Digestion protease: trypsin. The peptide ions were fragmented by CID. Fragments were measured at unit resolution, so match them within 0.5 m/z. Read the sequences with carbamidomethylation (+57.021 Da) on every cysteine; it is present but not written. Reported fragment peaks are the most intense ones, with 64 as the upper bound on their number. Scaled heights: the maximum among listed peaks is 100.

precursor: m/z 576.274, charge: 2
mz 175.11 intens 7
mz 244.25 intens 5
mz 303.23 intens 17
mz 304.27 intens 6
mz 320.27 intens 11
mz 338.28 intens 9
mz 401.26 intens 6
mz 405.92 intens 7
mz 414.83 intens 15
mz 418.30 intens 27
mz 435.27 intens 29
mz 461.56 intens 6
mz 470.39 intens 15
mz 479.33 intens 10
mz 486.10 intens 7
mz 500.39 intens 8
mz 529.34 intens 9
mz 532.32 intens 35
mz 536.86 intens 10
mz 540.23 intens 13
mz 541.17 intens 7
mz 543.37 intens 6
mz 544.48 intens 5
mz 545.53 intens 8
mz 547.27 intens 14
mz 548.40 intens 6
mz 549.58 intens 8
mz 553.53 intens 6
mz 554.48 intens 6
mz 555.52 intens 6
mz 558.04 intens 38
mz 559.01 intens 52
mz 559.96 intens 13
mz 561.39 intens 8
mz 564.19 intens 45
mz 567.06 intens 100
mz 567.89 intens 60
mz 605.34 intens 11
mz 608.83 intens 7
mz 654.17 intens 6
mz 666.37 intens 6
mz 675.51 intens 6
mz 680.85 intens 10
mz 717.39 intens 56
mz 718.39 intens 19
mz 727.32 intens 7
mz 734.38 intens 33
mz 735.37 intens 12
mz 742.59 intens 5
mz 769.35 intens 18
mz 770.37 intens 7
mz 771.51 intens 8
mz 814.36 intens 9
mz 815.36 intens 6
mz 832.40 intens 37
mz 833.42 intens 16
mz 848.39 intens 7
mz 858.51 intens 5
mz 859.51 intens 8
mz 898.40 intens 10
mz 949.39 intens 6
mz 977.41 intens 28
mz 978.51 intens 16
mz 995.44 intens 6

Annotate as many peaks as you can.
175.11: y1, 547.27: y4, 717.39: y6, 832.40: y7, 320.27: b2, 435.27: b3, 605.34: b5, 734.38: b6, 848.39: b7, 977.41: b8, 401.26: y3-NH3, 529.34: y4-H2O, 814.36: y7-H2O, 303.23: b2-NH3, 418.30: y3 or b3-NH3, 567.06: precursor-H2O++, 548.40: y4 isotope, 718.39: y6 isotope, 735.37: b6 isotope, 833.42: y7 isotope, 978.51: b8 isotope

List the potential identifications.
YRDGIENER - very strong

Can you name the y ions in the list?
y1, y4, y6 and y7.

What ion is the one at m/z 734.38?
That peak, m/z 734.38, is b6: the first 6 residues (YRDGIE), charge 1+.

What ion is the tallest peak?
m/z: 567.06 | Ion: precursor-H2O++ | Description: the whole peptide after loss of water

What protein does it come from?
Short-chain collagen C4 (A0A8W8IHG7), residues 69 to 77.